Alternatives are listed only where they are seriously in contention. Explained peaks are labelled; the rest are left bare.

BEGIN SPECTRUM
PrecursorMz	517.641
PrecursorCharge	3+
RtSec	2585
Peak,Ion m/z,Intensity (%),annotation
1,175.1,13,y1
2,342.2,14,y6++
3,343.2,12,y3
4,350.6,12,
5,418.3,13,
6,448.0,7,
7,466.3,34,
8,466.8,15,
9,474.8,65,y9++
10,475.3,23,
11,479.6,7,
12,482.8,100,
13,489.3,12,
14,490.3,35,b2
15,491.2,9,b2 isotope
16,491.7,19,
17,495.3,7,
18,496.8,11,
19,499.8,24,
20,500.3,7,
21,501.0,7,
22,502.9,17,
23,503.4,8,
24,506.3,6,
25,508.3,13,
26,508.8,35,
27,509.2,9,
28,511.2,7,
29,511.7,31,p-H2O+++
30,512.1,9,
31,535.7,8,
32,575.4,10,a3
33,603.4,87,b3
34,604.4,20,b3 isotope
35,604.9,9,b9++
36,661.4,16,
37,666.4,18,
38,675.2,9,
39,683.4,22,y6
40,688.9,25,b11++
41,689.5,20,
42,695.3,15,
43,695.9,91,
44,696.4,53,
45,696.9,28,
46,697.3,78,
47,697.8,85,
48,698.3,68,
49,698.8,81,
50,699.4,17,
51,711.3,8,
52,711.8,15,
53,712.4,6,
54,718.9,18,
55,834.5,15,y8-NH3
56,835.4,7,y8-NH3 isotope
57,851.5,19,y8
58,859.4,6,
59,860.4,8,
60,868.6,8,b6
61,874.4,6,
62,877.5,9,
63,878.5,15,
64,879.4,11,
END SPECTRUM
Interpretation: (tmtpro)-GQLPPAPSRPAR [confident]
Mods: a TMTpro tag on the N-terminus | Calculated mass: 1549.9013 Da | Intensity explained: 27% | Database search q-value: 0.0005 | Stretches of unproven order: G1-Q2, P5-A6, P7-R9, P10-A11

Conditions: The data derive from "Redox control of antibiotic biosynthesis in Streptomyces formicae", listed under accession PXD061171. The specimen is from Streptomyces formicae. Sample details: material: whole-cell biomass; medium: SFM agar; time: 5 days growth. Proteolysis: trypsin. Instrument: Orbitrap Eclipse; fragmentation: CID. Fragment tolerance: 0.5 m/z.